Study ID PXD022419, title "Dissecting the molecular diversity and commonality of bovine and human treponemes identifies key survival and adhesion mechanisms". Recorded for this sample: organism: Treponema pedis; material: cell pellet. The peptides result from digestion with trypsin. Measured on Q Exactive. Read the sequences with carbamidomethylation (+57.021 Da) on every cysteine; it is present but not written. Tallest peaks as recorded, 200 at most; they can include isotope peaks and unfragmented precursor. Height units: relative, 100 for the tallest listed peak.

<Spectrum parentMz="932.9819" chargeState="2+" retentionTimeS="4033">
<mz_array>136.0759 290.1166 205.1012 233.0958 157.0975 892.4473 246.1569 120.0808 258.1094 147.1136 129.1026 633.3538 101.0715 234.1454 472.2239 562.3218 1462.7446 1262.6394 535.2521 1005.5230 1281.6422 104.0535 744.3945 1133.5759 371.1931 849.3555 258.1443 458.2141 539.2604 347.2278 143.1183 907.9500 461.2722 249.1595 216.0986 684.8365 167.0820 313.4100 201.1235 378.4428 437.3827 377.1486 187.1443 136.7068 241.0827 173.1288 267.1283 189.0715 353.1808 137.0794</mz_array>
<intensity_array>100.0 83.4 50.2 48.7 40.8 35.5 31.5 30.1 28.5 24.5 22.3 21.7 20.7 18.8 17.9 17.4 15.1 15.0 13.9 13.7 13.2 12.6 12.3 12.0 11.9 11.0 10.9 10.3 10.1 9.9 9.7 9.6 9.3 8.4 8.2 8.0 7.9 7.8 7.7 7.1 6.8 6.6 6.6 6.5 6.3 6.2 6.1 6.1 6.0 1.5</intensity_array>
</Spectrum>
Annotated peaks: imm. Q at 101.0715 | imm. M at 104.0535 | y(1)-H2O at 129.1026 | y(1) at 147.1136 | internal LS-CO at 173.1288 | internal LS at 201.1235 | a(2) at 205.1012 | internal TN at 216.0986 | b(2) at 233.0958 | y(2) at 234.1454 | internal EQ at 258.1094 | internal GLS at 258.1443 | b(3) at 290.1166 | y(3) at 347.2278 | internal IEQ-H2O at 353.1808 | internal IEQ at 371.1931 | y(4) at 461.2722 | b(5)-H2O at 472.2239 | y(5) at 562.3218 | y(6) at 633.3538 | y(7)-NH3 at 744.3945 | y(8) at 892.4473 | y(9) at 1005.5230 | y(10) at 1133.5759 | y(11) at 1262.6394 | y(13) at 1462.7446
Best candidate: TMGLSIEQIMQATNLSK
Certainty: near certain, 99%
Could also be: -
Modifications: none; Elemental formula: C78H137N21O27S2; Theoretical neutral mass: 1863.9434 Da; Share of listed intensity explained: 60%; Bonds covered: 13 of 16; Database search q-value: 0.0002; Neutral mass: 1863.949 Da; Residues the ladder does not order: T1-M2, S5-I6, M10-Q11